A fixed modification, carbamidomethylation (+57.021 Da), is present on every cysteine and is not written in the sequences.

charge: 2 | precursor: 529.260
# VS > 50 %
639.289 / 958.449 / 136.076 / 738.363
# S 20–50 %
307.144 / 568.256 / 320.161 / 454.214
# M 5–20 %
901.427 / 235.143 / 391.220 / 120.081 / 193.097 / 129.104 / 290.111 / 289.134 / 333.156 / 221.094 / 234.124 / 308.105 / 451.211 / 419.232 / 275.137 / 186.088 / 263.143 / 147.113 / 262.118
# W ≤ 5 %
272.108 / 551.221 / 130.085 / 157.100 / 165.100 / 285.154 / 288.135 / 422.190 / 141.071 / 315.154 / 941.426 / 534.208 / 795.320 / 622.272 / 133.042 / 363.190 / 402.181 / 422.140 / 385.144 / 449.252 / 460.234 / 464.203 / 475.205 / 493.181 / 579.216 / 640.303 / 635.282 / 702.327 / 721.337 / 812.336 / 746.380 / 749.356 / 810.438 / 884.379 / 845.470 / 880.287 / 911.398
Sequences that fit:
#1 VGYVANFCK, 0.99
Elemental formula: C48H72N12O13S | Calculated mass: 1056.5063 Da | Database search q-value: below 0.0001
What each peak is: 639.289 is y5; 958.449 is y8; 136.076 is Y immonium; 738.363 is y6; 307.144 is y2; 568.256 is y4; 320.161 is b3; 454.214 is y3; 901.427 is y7; 120.081 is F immonium; 193.097 is internal GY-CO; 129.104 is a2; 289.134 is y2-H2O; 333.156 is internal ANF; 221.094 is internal GY; 234.124 is internal NF-CO; 308.105 is internal FC; 451.211 is y7 2+; 419.232 is b4; 186.088 is internal AN; 147.113 is y1; 262.118 is internal NF; 551.221 is y4-NH3; 130.085 is y1-NH3; 157.100 is b2; 941.426 is y8-NH3; 622.272 is y5-NH3; 133.042 is C(cam) immonium; 721.337 is y6-NH3; 911.398 is b8

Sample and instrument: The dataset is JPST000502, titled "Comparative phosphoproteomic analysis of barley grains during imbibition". Embryos from imbibed half-grains were extracted in 8 M urea, digested with Lys-C and trypsin, and SDB-XC desalted. Phosphopeptides were enriched by HAMMOC titania tips and analysed by LC-MS/MS on a TripleTOF 5600. Experimental condition: organism: Hordeum vulgare; strain: Golden Promise; material: embryo; extract: phosphopeptide enrichment (HAMMOC, titania). Cleavage enzyme: trypsin. The instrument used was TripleTOF 5600.